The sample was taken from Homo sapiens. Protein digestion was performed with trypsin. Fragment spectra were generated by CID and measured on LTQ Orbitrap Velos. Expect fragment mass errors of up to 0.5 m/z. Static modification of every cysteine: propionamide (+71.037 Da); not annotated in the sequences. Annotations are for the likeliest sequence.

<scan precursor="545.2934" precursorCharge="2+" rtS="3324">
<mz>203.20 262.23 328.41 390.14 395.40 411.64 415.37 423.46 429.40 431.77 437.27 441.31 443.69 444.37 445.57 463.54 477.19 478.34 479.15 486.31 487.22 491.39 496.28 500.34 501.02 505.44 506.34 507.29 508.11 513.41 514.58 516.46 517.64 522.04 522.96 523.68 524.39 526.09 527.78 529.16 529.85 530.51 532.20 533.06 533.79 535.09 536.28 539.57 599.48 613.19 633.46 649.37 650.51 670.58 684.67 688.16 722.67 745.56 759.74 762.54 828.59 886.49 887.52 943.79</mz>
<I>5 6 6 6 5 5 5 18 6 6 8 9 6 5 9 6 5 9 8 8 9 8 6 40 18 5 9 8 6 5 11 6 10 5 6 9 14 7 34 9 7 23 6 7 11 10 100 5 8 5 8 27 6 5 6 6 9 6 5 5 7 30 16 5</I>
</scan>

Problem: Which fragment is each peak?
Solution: {"262.23": "y2", "390.14": "y3", "491.39": "y4", "649.37": "y6", "762.54": "y7", "328.41": "b3", "441.31": "b4", "599.48": "b6", "828.59": "b8", "423.46": "b4-H2O", "524.39": "b5-H2O", "536.28": "p-H2O²⁺", "650.51": "y6 M+1"}

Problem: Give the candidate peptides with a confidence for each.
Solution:
1) IITITGTQDQ | secure, 98%

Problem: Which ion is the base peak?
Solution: The identity of the m/z 536.28 peak is p-H2O²⁺: the whole peptide after loss of water.